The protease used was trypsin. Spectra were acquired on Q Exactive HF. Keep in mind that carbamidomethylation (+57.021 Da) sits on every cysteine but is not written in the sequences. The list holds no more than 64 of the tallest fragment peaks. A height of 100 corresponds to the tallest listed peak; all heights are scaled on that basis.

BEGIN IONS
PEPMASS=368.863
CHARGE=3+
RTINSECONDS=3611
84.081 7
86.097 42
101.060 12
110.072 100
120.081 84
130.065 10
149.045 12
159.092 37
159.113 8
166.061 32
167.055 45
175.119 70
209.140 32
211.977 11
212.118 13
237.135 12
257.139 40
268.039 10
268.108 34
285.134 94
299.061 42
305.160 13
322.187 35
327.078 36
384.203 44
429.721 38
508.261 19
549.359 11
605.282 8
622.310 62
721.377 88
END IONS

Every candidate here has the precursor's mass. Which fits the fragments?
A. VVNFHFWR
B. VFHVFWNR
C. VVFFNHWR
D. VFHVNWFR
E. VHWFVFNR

The answer is VFHVNWFR, option D. Matches among the b and y ions: 2 for A, 5 for B, 1 for C, 7 for D and 2 for E.

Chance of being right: 99%
Peak assignments: y1+ (175.12) | y2+ (322.19) | y3+ (508.26) | y4+ (622.31) | y5+ (721.38) | y6++ (429.72) | b3+ (384.20) | y2-NH3+ (305.16) | y4-NH3+ (605.28) | int. HV-CO (209.14) | int. HV (237.14) | int. FH-CO (257.14) | int. FH (285.13) | H immonium (110.07) | F immonium (120.08) | W immonium (159.09)